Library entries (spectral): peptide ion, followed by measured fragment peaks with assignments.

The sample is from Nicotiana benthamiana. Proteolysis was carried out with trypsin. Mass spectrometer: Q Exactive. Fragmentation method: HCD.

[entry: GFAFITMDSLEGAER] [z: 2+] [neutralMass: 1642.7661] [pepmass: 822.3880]
# M/Z  Int.  annotation
155.0808  4
159.0915  5
169.1328  4
171.1118  7
173.1282  3  SL-CO internal
175.1186  13  y1
177.1015  9  a2
183.1116  3  SL-H2O internal
185.1279  3
191.1169  4  FA-CO internal
197.1280  5  IT-H2O internal
199.1795  3
200.1386  4
201.1227  14  SL internal
205.0967  27  b2
212.1025  4
215.1386  5  IT internal
219.1120  5  FA internal
221.1281  3
228.1340  3
229.1178  7
231.1135  5
233.1646  12  FI-CO internal
243.1339  3  LE internal
246.1797  4
258.1448  4
261.1581  6  FI internal
276.1332  53  b3
326.1712  3
344.1970  7
363.1284  4
378.1815  5
389.2176  4
392.1800  4
395.2066  16  a4
423.2017  14  b4
432.2191  15  y4
473.7678  5
486.2613  3
491.2663  5
508.2916  7  a5
536.2858  4  b5
561.2571  9  y5
602.2957  3
674.3486  4  y6
748.3900  3
761.3776  21  y7
876.4041  27  y8
903.4788  4
945.5211  5
1002.5468  6
1003.5471  7
1007.4443  34  y9
1021.5177  6
1052.5292  4
1090.4836  4  y10-H2O
1108.4910  100  y10
1152.5288  3
1153.5280  6
1180.5281  5
1181.5430  6
1221.5710  36  y11
1368.6442  12  y12
1439.6853  4  y13
END
Confidence: 99%

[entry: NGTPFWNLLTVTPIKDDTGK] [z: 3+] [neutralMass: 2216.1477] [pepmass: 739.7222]
# M/Z  Int.  annotation
159.0788  13
159.0913  68  imm W
167.0546  21
169.0977  22
172.0708  28  b2
175.1184  30
183.1479  10
185.1646  16
186.1230  30  y2-H2O
201.1223  19  TV internal
204.1351  14  y2
213.1590  16
214.0813  18
214.1180  21
217.1327  31
230.1143  13
232.1400  14
233.1619  10
239.0943  10
245.1273  32  a3
255.1082  15  b3-H2O
256.0928  32  b3-NH3
273.1186  39  b3
299.0614  68
301.1302  10  WN internal
305.1801  12  y3
333.1910  15
348.1190  13
359.0279  28
369.1816  17
415.0370  13
420.2058  14  y4
431.2062  12  PFW internal
437.2405  15  y8²⁺
487.7612  11  y9²⁺
545.2596  27
611.3283  11
630.3396  15
641.1921  28
641.3024  11
644.3679  16  y12²⁺
649.6895  11
658.3300  30
663.3275  18  y6
721.3541  33
723.3781  12
758.4305  11
771.4276  14
776.4230  12  y7
847.4497  13
850.9642  24  y15²⁺
852.4387  16
855.4475  18  y8-H2O
873.4681  100  y8
895.4343  19
966.4705  16
973.0338  43  y17²⁺
973.5246  67
975.5079  30
1073.5922  24  y10
1174.6311  78  y11
1287.7169  32  y12
1400.8120  12  y13
1963.4752  10
END
Confidence: 99%

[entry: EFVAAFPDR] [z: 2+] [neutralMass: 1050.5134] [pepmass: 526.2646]
# M/Z  Int.  annotation
157.1330  3
158.0918  4  y1-NH3
159.0772  2
159.0909  6
171.1122  8  VA internal
173.0914  3
173.1276  3
175.1037  2
175.1184  37  y1
183.1117  2
183.1488  3
185.0912  2  PD-CO internal
185.1276  2
185.1643  2
186.0898  5
187.1071  11
187.1434  5
191.1175  4
195.0879  2
197.1276  3
199.1799  3
200.1384  3
201.1227  4
204.1016  2
211.1415  2
213.0860  3  PD internal
215.1394  2
218.1494  3
219.1486  4
221.1275  2
227.1015  2
228.1327  2
231.1121  20
242.1484  6  VAA internal
244.1652  4
249.1223  64  a2
259.1071  10  b2-H2O
261.1561  3
267.6373  2  y4²⁺
273.1195  2  y2-NH3
277.1172  41  b2
283.1424  6
290.1468  4  y2
327.1662  3
330.1794  8
358.1756  26  b3-H2O
370.1705  17  y3-NH3
376.1857  5  b3
387.1968  32  y3
429.2126  16  b4-H2O
440.2879  2
504.2885  5
517.2457  5
534.2654  40  y4
570.3616  2
587.3403  2
605.3020  63  y5
646.3341  2
676.3386  100  y6
772.4338  2
774.4126  4
775.4068  49  y7
836.4437  2
922.4794  3  y8
END
Confidence: 99%